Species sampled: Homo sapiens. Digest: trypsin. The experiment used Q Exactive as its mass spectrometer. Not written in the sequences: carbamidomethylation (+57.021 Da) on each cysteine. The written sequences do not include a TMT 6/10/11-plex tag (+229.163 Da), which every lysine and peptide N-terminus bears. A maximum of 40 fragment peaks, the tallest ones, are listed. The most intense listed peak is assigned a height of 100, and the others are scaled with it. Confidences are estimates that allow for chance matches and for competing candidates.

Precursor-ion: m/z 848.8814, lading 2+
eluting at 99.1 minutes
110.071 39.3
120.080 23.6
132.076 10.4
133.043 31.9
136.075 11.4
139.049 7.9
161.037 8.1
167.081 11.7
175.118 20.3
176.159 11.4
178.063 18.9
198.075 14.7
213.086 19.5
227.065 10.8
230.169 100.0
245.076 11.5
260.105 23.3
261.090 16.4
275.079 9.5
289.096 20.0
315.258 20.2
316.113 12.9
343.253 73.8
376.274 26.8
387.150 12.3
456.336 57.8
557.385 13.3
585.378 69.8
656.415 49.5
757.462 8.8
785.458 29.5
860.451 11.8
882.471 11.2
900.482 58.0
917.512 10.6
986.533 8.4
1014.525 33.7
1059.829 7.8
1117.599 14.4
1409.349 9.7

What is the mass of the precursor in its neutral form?
1695.748 Da. Working: subtract the proton mass 1.00728 from the m/z, then multiply by 2.

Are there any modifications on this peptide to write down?
No.

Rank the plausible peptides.
* LIEAEDNMNCQM (prob. 0.99)

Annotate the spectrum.
mz,ion
133.043,imm. C(cam)
227.065,internal-ED-H2O
230.169,tag ion
245.076,internal-ED
260.105,y2-H2O
261.090,y2-NH3
275.079,internal-NC
289.096,internal-CQ
315.258,a1
316.113,internal-AED
343.253,b1
456.336,b2
557.385,a3
585.378,b3
656.415,b4
757.462,a5
785.458,b5
882.471,b6-H2O
900.482,b6
986.533,a7
1014.525,b7